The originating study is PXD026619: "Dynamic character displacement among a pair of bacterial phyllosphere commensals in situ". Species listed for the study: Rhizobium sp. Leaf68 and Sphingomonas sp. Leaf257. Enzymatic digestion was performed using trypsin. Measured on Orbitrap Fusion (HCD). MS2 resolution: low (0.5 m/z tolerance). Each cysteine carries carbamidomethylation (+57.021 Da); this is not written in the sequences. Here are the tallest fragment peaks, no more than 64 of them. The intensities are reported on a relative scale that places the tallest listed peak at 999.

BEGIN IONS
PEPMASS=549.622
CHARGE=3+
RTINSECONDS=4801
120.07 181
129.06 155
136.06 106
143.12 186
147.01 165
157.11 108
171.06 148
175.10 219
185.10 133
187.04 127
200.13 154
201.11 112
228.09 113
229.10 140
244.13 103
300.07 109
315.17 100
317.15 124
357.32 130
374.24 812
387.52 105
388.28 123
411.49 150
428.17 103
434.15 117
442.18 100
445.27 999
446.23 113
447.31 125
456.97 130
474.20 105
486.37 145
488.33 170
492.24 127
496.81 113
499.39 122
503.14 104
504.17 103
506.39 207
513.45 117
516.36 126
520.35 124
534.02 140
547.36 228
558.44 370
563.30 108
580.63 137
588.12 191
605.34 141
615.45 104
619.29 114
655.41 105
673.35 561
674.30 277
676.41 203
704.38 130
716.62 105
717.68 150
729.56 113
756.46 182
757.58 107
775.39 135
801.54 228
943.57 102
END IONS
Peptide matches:
1) VALDAYAAAQDLAGAAR | near certain
PTMs: none | Chemical formula: C71H115N21O24 | Calculated mass: 1645.8424 Da | Bonds covered: 10 of 16 | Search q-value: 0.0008 | Measured neutral mass: 1645.844 Da
What each peak is:
136.06: immonium Y
143.12: a2+
157.11: y1-H2O+
171.06: b2+
175.10: y1+
229.10: y2-NH3+
317.15: y3+
374.24: y4+
388.28: b8++
445.27: y5+
446.23: y5+ isotope
558.44: y6+
605.34: a6+
655.41: y7-H2O+
673.35: y7+
674.30: y7+ isotope
676.41: a7+
704.38: b7+
775.39: b8+
801.54: y8+
943.57: y10+